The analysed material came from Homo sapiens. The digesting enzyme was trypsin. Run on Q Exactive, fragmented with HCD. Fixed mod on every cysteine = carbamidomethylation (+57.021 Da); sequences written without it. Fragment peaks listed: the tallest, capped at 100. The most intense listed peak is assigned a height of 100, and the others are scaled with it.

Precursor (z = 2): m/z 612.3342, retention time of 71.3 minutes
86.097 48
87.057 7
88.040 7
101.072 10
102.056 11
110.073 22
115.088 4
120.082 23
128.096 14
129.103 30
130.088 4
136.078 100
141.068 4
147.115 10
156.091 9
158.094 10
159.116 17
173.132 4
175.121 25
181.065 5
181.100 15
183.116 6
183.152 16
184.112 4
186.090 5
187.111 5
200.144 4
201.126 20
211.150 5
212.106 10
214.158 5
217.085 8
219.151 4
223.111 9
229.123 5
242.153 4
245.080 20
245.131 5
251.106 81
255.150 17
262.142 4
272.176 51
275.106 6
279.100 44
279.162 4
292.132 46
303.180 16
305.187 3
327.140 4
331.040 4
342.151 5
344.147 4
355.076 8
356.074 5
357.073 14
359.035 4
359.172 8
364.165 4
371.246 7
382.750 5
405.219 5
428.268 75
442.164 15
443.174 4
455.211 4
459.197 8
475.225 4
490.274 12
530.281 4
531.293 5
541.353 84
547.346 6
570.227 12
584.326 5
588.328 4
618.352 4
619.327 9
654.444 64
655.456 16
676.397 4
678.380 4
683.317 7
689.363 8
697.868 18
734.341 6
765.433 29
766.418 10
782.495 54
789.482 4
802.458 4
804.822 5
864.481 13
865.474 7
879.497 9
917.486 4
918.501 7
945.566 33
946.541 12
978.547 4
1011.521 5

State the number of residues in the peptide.
10 residues in total.

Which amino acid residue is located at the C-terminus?
Residue: arginine (R).

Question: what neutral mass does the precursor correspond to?
1222.654 Da. Working: subtract the proton mass 1.00728 from the m/z, then multiply by 2.

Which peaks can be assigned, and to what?
175.121 = y1, 272.176 = y2, 371.246 = y3, 428.268 = y4, 541.353 = y5, 654.444 = y6, 782.495 = y7, 945.566 = y8, 279.100 = b2, 442.164 = b3, 570.227 = b4, 683.317 = b5, 158.094 = y1-NH3, 255.150 = y2-NH3, 88.040 = a1, 251.106 = a2, 214.158 = int(QI-CO), 242.153 = int(QI), 292.132 = int(YQ), 327.140 = int(YY), 405.219 = int(YQI), 86.097 = imm(L/I), 101.072 = imm(Q), 136.078 = imm(Y)

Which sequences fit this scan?
DYYQILGVPR
Assignment confidence: 0.99
Competing matches: none close

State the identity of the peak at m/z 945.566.
The ion observed at m/z 945.566 is y8. It represents the last 8 residues (YQILGVPR), charge 1+.

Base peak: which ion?
The annotation at m/z 136.078 is imm(Y), which stands for the immonium ion of tyrosine.

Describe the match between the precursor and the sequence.
By calculation the m/z is 612.3246, which means an error of +15.7 ppm.